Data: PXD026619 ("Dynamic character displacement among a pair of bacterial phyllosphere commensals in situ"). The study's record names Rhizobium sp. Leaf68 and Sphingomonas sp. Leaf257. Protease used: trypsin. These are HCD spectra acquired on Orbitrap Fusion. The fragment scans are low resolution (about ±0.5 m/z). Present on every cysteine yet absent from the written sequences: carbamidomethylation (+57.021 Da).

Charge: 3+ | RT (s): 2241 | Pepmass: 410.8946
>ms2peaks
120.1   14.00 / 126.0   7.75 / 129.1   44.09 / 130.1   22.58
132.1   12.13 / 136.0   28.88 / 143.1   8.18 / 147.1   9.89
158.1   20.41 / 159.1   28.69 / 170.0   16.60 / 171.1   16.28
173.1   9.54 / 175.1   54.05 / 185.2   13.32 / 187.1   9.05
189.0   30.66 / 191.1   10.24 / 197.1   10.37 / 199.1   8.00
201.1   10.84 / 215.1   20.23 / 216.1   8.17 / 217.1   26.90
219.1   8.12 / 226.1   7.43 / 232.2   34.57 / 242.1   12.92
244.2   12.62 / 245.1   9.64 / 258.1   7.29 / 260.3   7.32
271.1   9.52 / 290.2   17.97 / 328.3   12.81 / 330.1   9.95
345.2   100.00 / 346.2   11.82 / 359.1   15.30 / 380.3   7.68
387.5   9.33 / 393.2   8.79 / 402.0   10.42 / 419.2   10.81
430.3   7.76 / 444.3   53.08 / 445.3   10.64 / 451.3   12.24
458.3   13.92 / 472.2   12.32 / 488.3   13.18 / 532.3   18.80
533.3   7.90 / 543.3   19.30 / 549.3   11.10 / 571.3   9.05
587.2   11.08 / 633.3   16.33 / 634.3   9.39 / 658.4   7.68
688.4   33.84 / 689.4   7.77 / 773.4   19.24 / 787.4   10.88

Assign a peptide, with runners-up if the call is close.
#1 ELSQDLSIGLR	98%

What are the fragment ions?
175.1 = y1; 345.2 = y3; 658.4 = y6; 451.3 = y8^2+; 330.1 = b3; 472.2 = b9^2+; 158.1 = y1-NH3; 226.1 = b2-NH3; 215.1 = a2; 430.3 = a4; 387.5 = y7^2+ or b7^2+; 458.3 = y4 or b4; 773.4 = y7 or b7

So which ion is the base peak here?
The peak at m/z 345.2 is y3: the last 3 residues (GLR), charge 1+.

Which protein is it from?
MobA/VirD2-like nuclease domain-containing protein (DLJ82_7518, A0A2Z4YUH9, Rhizobium leguminosarum), residues 484 to 494; number of other genes with the same peptide: 2.

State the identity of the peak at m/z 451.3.
The peak at m/z 451.3 comes from y8^2+, that is, the last 8 residues (QDLSIGLR), charge 2+.

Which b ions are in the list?
b3 and b9.